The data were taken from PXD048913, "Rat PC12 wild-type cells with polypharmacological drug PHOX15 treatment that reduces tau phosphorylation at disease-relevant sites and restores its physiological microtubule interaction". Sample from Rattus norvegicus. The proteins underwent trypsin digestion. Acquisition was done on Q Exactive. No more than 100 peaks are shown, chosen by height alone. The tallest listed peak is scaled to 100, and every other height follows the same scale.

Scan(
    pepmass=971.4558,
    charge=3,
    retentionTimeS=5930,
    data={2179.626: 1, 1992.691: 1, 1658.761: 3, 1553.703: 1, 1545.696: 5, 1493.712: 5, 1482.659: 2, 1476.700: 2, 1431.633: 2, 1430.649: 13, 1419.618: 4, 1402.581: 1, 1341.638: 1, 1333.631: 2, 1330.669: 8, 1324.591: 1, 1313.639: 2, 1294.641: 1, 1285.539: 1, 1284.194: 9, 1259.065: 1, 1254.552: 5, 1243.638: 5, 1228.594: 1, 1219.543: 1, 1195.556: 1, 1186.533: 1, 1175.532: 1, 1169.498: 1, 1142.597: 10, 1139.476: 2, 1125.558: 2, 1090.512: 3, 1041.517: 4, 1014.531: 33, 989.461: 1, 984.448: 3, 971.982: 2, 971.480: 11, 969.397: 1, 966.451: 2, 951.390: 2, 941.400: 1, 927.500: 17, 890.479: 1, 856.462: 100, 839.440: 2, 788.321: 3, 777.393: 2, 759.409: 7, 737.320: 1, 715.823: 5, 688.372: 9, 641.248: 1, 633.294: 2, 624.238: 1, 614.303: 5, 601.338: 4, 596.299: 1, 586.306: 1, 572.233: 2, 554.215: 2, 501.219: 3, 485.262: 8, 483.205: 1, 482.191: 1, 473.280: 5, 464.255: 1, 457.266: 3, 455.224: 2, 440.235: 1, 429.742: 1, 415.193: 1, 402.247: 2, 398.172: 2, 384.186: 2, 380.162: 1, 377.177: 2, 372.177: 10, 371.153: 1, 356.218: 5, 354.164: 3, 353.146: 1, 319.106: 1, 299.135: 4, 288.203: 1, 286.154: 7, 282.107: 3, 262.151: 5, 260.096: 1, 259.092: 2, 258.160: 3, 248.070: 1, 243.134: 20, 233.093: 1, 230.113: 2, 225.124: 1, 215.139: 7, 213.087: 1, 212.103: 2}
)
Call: LELEEPDSANSSFYSTQSAPASQANLR, 0.99
Modifications: none; Formula: C123H190N34O48; Theoretical neutral mass: 2911.3472 Da; Explained intensity: 69%; Protein match: Nuclear mitotic apparatus protein 1 (Numa1, F1LW91); Protein positions: 1817-1843; Organism: Rattus norvegicus
Peaks accounted for:
- int(TQ-H2O), 212.103
- int(PD), 213.087
- a2, 215.139
- b2-H2O, 225.124
- int(TQ), 230.113
- b2, 243.134
- int(EE), 259.092
- y2, 288.203
- int(ELE-H2O), 354.164
- b3, 356.218
- int(PDSA), 371.153
- int(ELE), 372.177
- int(SFY-H2O), 380.162
- int(QSAP), 384.186
- int(SFY), 398.172
- y3, 402.247
- int(PASQA), 455.224
- a4, 457.266
- y9++, 464.255
- y4, 473.280
- b4, 485.262
- int(ELEE), 501.219
- int(PDSANS), 572.233
- a5, 586.306
- y5, 601.338
- b5, 614.303
- y6, 688.372
- y7, 759.409
- y8-NH3, 839.440
- y8, 856.462
- y9, 927.500
- b9, 984.448
- y10, 1014.531
- y11-NH3, 1125.558
- y11, 1142.597
- y12, 1243.638
- b12-H2O, 1254.552
- y13-NH3, 1313.639
- y13, 1330.669
- b13, 1419.618
- y14-NH3, 1476.700